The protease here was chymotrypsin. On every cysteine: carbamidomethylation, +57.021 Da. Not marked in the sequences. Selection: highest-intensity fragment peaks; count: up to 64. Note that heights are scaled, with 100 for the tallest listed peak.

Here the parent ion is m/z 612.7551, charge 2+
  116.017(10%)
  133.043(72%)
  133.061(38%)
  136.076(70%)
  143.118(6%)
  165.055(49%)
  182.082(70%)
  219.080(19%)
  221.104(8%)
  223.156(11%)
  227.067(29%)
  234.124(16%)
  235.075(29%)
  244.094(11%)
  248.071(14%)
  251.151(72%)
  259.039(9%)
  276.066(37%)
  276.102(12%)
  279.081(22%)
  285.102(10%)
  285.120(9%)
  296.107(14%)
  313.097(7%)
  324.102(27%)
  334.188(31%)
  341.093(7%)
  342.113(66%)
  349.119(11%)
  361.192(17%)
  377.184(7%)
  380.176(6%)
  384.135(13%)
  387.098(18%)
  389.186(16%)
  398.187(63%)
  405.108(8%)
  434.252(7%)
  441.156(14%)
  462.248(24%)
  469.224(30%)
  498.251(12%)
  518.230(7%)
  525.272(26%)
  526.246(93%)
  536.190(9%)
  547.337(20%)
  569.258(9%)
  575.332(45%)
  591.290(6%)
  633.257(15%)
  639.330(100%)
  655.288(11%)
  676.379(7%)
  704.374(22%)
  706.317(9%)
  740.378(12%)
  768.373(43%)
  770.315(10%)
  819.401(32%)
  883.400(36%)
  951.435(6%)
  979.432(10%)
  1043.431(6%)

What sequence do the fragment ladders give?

The neutral mass of the precursor (m/z 612.7551, 2+) is 1223.496 Da.

b series | from N-terminus | start H+ (1.007):
b2 251.151: +250.144 = a mass that would fit H + L/I
b3 398.187: +147.036 = M(+15.99)
b4 469.224: +71.037 = A
b5 526.246: +57.022 = G
b6 639.330: +113.084 = L/I
b7 768.373: +129.043 = E
b8 883.400: +115.027 = D
b9 1043.431: +160.031 = C(+57.02)
From: last b ion; to: whole peptide (MH+ - H2O); difference: 163.06 = Y

Partial sequence: [250.144 Da]M(+15.99)AGLEDCY. Read L as L or I.

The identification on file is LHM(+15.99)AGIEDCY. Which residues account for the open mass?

LH weighs 250.143, for the gap of 250.144.
The whole peptide comes to 1223.495 Da, against 1223.496 measured.

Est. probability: 99%
Explained peaks:
  133.04 immonium C(cam)
  136.08 immonium Y
  182.08 y1
  219.08 M(+15.99)A internal
  223.16 a2
  248.07 DC-CO internal
  251.15 b2
  276.07 DC internal
  276.10 M(+15.99)AG internal
  285.10 HM(+15.99) internal
  324.10 y2-H2O
  334.19 b3-CH4SO
  342.11 y2
  380.18 b3-H2O
  387.10 EDC-H2O internal
  389.19 M(+15.99)AGI internal
  398.19 b3
  405.11 EDC internal
  462.25 b5-CH4SO
  469.22 b4
  498.25 a5
  526.25 b5
  575.33 b6-CH4SO
  639.33 b6
  704.37 b7-CH4SO
  740.38 a7
  768.37 b7
  819.40 b8-CH4SO
  883.40 b8
  979.43 b9-CH4SO
  1043.43 b9